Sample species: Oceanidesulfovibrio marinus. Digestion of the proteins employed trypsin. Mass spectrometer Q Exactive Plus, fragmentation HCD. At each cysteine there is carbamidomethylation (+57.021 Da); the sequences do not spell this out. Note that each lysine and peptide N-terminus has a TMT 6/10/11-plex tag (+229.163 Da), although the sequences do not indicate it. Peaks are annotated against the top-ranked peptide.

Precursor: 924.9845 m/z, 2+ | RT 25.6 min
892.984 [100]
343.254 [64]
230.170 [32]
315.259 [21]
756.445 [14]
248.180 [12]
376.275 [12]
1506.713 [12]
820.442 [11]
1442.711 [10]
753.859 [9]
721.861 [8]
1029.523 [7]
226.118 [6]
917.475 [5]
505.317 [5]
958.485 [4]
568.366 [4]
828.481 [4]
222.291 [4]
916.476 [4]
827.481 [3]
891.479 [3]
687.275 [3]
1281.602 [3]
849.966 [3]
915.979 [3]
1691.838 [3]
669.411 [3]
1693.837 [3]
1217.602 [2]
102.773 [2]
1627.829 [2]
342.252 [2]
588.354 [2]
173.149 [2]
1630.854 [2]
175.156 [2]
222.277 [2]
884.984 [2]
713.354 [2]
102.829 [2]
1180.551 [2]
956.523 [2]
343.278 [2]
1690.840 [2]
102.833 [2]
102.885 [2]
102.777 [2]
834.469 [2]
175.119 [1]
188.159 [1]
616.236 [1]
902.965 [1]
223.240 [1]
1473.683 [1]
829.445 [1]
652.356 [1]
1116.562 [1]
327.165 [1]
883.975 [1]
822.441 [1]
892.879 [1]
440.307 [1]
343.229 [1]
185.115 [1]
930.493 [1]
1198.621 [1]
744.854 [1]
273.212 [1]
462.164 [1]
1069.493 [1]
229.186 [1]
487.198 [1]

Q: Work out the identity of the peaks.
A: 376.275 [y1 +K], 505.317 [y2 +E], 652.356 [y3 +M(+15.99)], 820.442 [y5 +PA], 891.479 [y6 +A], 1180.551 [y8 +CE], 1281.602 [y9 +T], 1506.713 [y11 +PQ], 753.859 [y11(2+)], 343.254 [b1 +L], 440.307 [b2 +P], 568.366 [b3 +Q], 669.411 [b4 +T], 829.445 [b5 +C], 958.485 [b6 +E], 1029.523 [b7 +A], 1473.683 [b11], 588.354 [y3-CH4SO], 756.445 [y5-CH4SO], 827.481 [y6-CH4SO], 956.523 [y7-CH4SO], 1116.562 [y8-CH4SO], 1217.602 [y9-CH4SO], 1442.711 [y11-CH4SO], 721.861 [y11-CH4SO(2+)], 744.854 [y11-H2O(2+)], 315.259 [a1], 930.493 [a6], 892.984 [prec-CH4SO(2+)], 915.979 [prec-H2O(2+)], 916.476 [prec-NH3(2+)], 327.165 [internal PQT], 462.164 [internal TCEA], 487.198 [internal PQTC], 616.236 [internal PQTCE], 687.275 [internal PQTCEA], 230.170 [intact tag]

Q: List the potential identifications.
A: LPQTCEAPAM(+15.99)EK (confidence 99%)

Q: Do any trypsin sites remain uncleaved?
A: Missed cleavages: none.

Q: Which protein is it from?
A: N-acetylneuraminate synthase (DQK91_17495, A0A6P1ZDG4), residues 278 to 289 (not unique: other genes encoding it, 1).

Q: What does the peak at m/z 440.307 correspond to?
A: The peak at m/z 440.307 comes from b2, that is, the first 2 residues (LP), charge 1+.

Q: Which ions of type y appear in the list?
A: y1, y2, y3, y5, y6, y8, y9 and y11.